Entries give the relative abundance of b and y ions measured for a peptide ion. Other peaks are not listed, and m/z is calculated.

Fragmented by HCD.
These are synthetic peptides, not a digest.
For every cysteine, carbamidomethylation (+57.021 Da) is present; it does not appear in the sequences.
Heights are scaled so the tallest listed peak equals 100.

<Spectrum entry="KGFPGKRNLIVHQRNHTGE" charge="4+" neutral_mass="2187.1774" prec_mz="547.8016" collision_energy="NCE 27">
<masses>148.060 205.082 306.130 333.192 421.199 443.188 449.938 582.673 605.875 619.338 628.359 662.042 668.361 687.368 713.333 841.391</masses>
<heights>22 9 11 2 2 2 2 3 4 31 21 3 14 100 3 3</heights>
<ann>"y1" "y2" "y3" "b3" "y7++" "y4" "b12+++" "b15+++" "b11++" "y16+++" "b16+++" "b17+++" "y17+++" "y18+++" "y6" "y7"</ann>
</Spectrum>

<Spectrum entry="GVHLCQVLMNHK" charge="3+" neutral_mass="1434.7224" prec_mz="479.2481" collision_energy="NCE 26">
<masses>147.113 157.097 265.131 284.139 284.172 294.156 321.673 348.168 371.207 397.703 398.215 407.240 454.245 515.252 529.255 567.271 571.794 640.324 642.339 645.316 695.329 741.408 794.398 869.466 907.482 1029.497</masses>
<heights>5 2 5 3 12 16 15 20 4 8 17 7 1 4 66 17 7 17 100 1 54 19 30 3 3 1</heights>
<ann>"y1" "b2" "y4++" "b5++" "y2" "b3" "y5++" "b6++" "y6++" "b7++" "y3" "b4" "b8++" "y8++" "y4" "b5" "y9++" "y10++" "y5" "b11++" "b6" "y6" "b7" "y7" "b8" "y8"</ann>
</Spectrum>

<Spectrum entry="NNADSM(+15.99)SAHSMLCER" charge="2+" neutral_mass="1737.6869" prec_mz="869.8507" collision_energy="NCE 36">
<masses>175.119 229.093 300.130 415.157 464.192 466.707 545.742 577.276 708.317 795.349 932.408 1003.445 1090.477</masses>
<heights>33 61 31 6 14 8 10 32 31 100 100 34 59</heights>
<ann>"y1" "b2" "b3" "b4" "y3" "y7++" "y9++" "y4" "y5" "y6" "y7" "y8" "y9"</ann>
</Spectrum>